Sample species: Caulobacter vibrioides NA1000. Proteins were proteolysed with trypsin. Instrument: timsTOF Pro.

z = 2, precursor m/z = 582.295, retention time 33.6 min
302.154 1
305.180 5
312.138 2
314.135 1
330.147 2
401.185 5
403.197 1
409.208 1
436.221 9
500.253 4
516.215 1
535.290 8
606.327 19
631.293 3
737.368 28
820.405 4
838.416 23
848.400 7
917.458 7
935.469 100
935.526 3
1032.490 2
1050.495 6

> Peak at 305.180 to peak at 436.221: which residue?
Observed 131.041, residue mass 131.040, matched to methionine (M).

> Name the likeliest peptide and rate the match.
LDPTMAVMTGK
Probability: 99%
Alternative assignments: -

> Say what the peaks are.
302.154 [int(MAV)], 305.180 [y3], 312.138 [int(PTM-H2O)], 314.135 [int(DPT)], 330.147 [int(PTM)], 401.185 [int(PTMA)], 409.208 [b4-H2O], 436.221 [y4], 500.253 [int(PTMAV)], 535.290 [y5], 606.327 [y6], 631.293 [int(PTMAVM)], 737.368 [y7], 820.405 [y8-H2O], 838.416 [y8], 917.458 [y9-H2O], 935.469 [y9], 1032.490 [y10-H2O], 1050.495 [y10]

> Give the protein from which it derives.
Nonspecific lipid-transfer protein (CCNA_02337, A0A0H3CBU0), residues 68 to 78.

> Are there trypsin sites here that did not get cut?
No missed cleavages.